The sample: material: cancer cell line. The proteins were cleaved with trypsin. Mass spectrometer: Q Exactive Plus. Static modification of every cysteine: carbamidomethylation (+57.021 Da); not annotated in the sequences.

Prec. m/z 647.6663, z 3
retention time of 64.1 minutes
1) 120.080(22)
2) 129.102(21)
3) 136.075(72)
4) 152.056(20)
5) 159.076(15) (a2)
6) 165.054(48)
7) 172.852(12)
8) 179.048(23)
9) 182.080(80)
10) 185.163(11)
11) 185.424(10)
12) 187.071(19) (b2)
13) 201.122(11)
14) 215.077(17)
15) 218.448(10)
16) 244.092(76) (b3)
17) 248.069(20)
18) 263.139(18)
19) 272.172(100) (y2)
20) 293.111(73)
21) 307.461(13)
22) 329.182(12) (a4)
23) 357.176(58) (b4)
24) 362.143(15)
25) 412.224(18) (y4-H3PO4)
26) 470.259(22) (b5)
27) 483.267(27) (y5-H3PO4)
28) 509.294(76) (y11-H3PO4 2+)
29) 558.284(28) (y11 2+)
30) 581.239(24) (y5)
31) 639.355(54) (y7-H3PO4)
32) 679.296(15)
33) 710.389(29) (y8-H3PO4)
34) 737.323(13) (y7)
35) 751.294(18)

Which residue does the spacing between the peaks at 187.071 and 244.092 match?
Gap 57.021: glycine (G), residue mass 57.021.

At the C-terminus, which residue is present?
Arginine (R)

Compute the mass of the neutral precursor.
1939.977 Da, obtained as 3 × (m/z − 1.00728).

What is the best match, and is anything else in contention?
DAGLLVEQPPLAGVAAS(ph)PR (0.99)

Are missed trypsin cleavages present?
No.

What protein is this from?
Nuclear factor of activated T-cells, cytoplasmic 2 (NFATC2, Q13469), residues 132 to 150.

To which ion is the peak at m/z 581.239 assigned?
mz=581.239; ion=y5; description=the last 5 residues (AASPR), charge 1+